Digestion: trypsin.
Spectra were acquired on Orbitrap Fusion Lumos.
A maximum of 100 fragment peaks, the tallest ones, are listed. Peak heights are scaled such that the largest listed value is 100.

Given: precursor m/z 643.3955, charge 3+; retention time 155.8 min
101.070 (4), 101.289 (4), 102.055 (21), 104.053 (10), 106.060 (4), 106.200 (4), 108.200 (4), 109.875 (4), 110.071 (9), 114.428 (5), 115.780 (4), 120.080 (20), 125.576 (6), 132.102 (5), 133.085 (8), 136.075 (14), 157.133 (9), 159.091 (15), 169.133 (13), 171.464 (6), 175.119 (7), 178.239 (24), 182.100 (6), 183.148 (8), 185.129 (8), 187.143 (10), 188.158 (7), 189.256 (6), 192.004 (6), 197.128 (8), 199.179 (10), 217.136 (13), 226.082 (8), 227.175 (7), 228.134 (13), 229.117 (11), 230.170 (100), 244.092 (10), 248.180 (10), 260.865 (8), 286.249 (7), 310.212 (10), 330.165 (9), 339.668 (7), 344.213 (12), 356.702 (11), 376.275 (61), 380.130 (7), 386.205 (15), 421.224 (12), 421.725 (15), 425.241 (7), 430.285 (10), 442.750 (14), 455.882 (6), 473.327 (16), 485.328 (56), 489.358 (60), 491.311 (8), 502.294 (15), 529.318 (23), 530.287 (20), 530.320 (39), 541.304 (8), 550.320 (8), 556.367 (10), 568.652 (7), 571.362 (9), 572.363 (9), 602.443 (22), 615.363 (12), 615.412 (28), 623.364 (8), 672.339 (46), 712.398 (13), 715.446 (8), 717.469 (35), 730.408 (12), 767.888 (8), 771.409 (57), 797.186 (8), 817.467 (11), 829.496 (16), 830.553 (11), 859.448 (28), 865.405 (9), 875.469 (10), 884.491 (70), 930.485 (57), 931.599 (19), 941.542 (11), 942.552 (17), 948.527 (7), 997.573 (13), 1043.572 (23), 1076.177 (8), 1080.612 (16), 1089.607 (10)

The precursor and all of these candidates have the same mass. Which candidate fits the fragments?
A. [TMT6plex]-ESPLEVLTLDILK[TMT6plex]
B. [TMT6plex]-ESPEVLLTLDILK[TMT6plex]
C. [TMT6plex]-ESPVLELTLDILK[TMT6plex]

B, namely [TMT6plex]-ESPEVLLTLDILK[TMT6plex]. Series b and y, matched ions: 8 for A, 10 for B and 8 for C.

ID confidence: 0.99
Interpreted peaks: y1 = 376.275 | y2 = 489.358 | y3 = 602.443 | y4 = 717.469 | y5 = 830.553 | y6 = 931.599 | b4 = 672.339 | b5 = 771.409 | b6 = 884.491 | b7 = 997.573 | b8-H2O = 1080.612 | TLD internal = 330.165 | imm(E) = 102.055 | intact tag = 230.170